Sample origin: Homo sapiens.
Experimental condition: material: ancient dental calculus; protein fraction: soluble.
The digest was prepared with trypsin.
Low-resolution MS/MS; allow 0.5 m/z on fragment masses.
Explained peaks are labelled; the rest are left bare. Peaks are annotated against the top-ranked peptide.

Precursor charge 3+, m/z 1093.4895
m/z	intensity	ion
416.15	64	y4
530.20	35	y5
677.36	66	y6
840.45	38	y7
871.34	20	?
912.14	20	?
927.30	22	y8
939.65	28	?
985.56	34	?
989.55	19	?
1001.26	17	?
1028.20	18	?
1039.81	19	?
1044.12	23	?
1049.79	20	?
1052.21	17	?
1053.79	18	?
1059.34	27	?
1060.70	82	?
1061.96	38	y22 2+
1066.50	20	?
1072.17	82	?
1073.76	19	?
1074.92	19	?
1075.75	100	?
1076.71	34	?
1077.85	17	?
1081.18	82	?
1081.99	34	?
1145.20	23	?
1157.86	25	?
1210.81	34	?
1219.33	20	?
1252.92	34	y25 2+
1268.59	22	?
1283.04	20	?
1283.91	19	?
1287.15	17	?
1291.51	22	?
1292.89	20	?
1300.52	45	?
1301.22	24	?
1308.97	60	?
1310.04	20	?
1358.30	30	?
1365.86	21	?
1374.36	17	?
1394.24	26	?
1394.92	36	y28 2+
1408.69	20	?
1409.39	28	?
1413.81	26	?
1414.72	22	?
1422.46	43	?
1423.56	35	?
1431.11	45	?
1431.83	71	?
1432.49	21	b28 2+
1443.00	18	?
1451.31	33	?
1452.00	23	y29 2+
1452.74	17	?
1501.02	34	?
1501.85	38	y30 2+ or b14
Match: IYVDAVINHMCGNAVSAGTSSTCGSYFNPGSR, fairly high
Elemental formula: C138H212N40O47S3; Bond coverage: 9 of 31; Order not shown by the fragments: I1-V3, A5-I7, N8-M10, C11-G24, P29-R32